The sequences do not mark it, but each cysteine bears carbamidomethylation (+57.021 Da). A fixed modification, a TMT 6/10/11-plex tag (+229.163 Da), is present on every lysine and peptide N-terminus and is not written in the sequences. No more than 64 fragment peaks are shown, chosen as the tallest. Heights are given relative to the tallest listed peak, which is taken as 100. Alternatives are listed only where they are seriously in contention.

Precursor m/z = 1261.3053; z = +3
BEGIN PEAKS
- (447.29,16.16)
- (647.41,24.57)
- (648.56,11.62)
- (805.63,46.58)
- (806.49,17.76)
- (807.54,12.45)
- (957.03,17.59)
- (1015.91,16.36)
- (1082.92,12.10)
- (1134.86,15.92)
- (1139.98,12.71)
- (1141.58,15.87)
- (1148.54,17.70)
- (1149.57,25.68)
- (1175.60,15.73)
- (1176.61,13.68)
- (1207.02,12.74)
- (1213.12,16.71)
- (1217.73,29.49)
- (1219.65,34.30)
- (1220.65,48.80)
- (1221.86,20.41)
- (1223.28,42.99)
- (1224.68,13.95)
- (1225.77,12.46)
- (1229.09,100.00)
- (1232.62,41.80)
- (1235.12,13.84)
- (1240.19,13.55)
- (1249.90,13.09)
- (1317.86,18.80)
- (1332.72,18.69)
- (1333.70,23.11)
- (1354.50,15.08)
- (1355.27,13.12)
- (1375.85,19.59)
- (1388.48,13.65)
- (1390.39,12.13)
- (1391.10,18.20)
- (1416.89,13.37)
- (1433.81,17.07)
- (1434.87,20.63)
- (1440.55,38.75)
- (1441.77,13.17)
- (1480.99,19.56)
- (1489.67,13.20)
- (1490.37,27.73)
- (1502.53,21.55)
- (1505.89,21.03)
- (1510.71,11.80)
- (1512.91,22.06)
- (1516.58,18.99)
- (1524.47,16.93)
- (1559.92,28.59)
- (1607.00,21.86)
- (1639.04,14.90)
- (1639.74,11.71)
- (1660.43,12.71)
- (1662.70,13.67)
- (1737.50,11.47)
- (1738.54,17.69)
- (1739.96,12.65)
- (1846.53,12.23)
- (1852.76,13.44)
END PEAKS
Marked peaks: {"447.29": "y(2)+", "647.41": "y(4)+", "805.63": "y(6)+", "1148.54": "y(9)+", "1219.65": "y(10)+", "1332.72": "y(11)+", "1433.81": "y(12)+", "1082.92": "b(18)++", "1139.98": "b(19)++", "1317.86": "b(23)++", "1489.67": "b(26)++", "1502.53": "y(28)-H3PO4++", "1639.74": "b(14)-H2O+", "1440.55": "b(26)-H3PO4++", "1229.09": "precursor-H3PO4+++", "648.56": "y(4)+ isotope", "806.49": "y(6)+ isotope"}
Putative peptide: HLSNVSSTGSIDMVDS(+79.97)PQLATLADEVSASLAK
Conf.: tentative
Lower-ranked matches: HLSNVSSTGS(+79.97)IDMVDSPQLATLADEVSASLAK (speculative); HLSNVS(+79.97)STGSIDMVDSPQLATLADEVSASLAK (speculative); HLSNVSS(+79.97)TGSIDMVDSPQLATLADEVSASLAK (speculative)
Positional isomers that this scan does not fully resolve.

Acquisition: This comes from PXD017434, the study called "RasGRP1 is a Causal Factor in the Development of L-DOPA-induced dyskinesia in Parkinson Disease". Taxonomy: Mus musculus. Sample details: material: striatum; treatment: L-DOPA; extract: phosphopeptide enrichment (Fe-NTA). The peptides result from digestion with trypsin. Instrument = Orbitrap Fusion; fragmentation = CID. Low-resolution MS/MS; allow 0.5 m/z on fragment masses.